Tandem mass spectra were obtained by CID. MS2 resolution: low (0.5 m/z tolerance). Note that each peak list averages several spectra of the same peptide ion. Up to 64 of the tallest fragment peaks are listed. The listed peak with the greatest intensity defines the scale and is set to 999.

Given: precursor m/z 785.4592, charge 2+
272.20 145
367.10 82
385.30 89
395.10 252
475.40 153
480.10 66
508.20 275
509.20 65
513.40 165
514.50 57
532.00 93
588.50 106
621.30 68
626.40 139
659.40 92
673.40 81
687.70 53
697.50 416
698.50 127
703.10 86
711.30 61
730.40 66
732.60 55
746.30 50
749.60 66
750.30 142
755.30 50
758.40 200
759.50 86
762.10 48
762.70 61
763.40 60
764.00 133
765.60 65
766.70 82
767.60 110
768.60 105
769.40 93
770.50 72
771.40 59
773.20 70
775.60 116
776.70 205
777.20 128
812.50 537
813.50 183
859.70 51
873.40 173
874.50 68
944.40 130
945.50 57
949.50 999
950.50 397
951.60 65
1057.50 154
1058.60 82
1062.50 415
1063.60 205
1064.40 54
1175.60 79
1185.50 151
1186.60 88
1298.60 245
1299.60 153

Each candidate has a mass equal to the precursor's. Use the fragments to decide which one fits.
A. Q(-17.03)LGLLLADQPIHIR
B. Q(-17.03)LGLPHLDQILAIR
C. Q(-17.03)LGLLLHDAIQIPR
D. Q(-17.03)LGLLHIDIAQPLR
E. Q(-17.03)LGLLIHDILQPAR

C
Matching b and y ions: 13 for A, 6 for B, 23 for C, 17 for D and 16 for E.

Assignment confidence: 0.99
Peak assignments: y8 949.50; y7 812.50; y6 697.50; y9 1062.50; y8 M+1 950.50; b5 508.20; b4 395.10; b12 1298.60; p-H2O^2 776.70; y9 M+1 1063.60; b7 758.40; y7 M+1 813.50; b8 873.40; y4 513.40; b10 1057.50; b12 M+1 1299.60; y8^2 475.40; b11 1185.50; y2 272.20; y5 626.40; b9 944.40; p-NH3^2 777.20; y6 M+1 698.50; y10^2 588.50; y9^2 532.00; y3 385.30; b11 M+1 1186.60; b7 M+1 759.50; a4 or y3-H2O 367.10; b10 M+1 1058.60; y12^2 673.40; y10 1175.60; b8 M+1 874.50; b6 621.30; a5 480.10; b5 M+1 509.20; y4 M+1 514.50; b9 M+1 945.50